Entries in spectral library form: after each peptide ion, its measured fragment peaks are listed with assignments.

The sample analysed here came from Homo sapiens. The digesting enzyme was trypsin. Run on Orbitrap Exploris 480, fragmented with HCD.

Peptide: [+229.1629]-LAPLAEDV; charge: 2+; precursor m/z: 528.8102
{414.291, 100} "b2"
{624.427, 82} "b4"
{695.464, 39} "b5"
{343.254, 29} "b1"
{596.433, 27} "a4"
{118.086, 22} "y1"
{233.113, 22} "y2"
{187.107, 17}
{511.343, 16} "b3"
{230.170, 14} "cleaved tag"
{201.087, 13} "AE internal"
{173.092, 11} "AE-CO internal"
{667.470, 11} "a5"
{315.259, 10} "a1"
{227.066, 9} "ED-H2O internal"
{386.296, 9} "a2"
{939.536, 7} "b7"
{256.175, 7}
{824.511, 7} "b6"
{245.077, 7} "ED internal"
{198.076, 6}
{215.103, 5} "y2-H2O"
{623.427, 5}
{316.113, 5} "AED internal"
{413.287, 5}
{796.514, 4} "a6"
{199.072, 4}
{152.070, 4}
{183.149, 3} "PL-CO internal"
{169.097, 3} "AP internal"
{211.143, 3} "PL internal"
{282.181, 3} "APL internal"
{181.061, 3}
{280.129, 2}
{694.468, 2}
{217.082, 2} "ED-CO internal"
{155.081, 2}
{467.352, 2}
{526.250, 2} "PLAED internal"
{344.144, 2} "y3-H2O"
ID confidence: 0.99

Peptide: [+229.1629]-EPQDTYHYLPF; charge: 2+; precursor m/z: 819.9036
{110.071, 100} "imm(H)"
{963.461, 71} "b6"
{800.398, 31} "b5"
{550.764, 23} "b7²⁺"
{136.076, 22} "imm(Y)"
{263.139, 20} "y2"
{699.350, 20} "b4"
{935.466, 15} "a6"
{536.766, 14}
{703.862, 10}
{230.170, 10} "cleaved tag"
{359.212, 10} "b1"
{120.081, 9} "imm(F)"
{596.814, 9}
{782.388, 8} "b5-H2O"
{1100.519, 7} "b7"
{945.452, 7} "b6-H2O"
{756.385, 6}
{519.813, 6}
{273.135, 5} "YH-CO internal"
{596.313, 5}
{618.296, 5}
{919.437, 4}
{584.324, 4} "b3"
{391.696, 4}
{801.411, 4}
{301.129, 4} "YH internal"
{962.464, 4}
{569.346, 4}
{632.294, 3} "b8²⁺"
{703.358, 3}
{1072.526, 3} "a7"
{1192.620, 3}
{396.202, 3}
{714.880, 3}
{331.216, 3} "a1"
{800.913, 3}
{248.181, 3}
{376.275, 3}
{528.764, 3}
ID confidence: 0.99